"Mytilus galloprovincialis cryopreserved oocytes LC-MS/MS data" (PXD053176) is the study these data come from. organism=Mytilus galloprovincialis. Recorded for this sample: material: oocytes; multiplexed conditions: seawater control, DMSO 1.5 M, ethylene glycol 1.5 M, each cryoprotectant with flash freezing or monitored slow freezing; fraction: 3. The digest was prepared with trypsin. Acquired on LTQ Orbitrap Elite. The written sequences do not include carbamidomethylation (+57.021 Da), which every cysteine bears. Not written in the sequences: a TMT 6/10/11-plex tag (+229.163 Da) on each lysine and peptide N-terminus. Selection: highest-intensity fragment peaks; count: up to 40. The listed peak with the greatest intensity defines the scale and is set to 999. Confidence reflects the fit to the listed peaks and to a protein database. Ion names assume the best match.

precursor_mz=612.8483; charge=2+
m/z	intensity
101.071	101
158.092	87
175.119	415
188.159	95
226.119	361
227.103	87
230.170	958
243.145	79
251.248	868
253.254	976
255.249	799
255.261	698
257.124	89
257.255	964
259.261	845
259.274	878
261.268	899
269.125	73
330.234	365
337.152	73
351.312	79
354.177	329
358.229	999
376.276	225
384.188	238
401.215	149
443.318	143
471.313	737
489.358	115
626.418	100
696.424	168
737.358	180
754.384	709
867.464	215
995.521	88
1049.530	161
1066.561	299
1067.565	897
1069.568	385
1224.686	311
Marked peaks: 175.119 is y1 | 401.215 is y3 | 754.384 is y6 | 867.464 is y7 | 358.229 is b1 | 471.313 is b2 | 696.424 is b4 | 158.092 is y1-NH3 | 384.188 is y3-NH3 | 737.358 is y6-NH3 | 330.234 is a1 | 443.318 is a2 | 1224.686 is precursor | 354.177 is internal PQQ | 101.071 is imm Q | 230.170 is cleaved tag
Sequence: QIPQQPER
Est. probability: 99%
Modified residues: only the fixed ones; Elemental formula: C50[13C]4H90N15[15N]O16; Intensity explained: 38%; Source protein: Cell division cycle 20, cofactor of APC complex (MGAL_10B054620, A0A8B6G495); Residues: 205-212; Measured neutral mass: 1223.682 Da; Order taken from the database: P3-Q4, P6-E7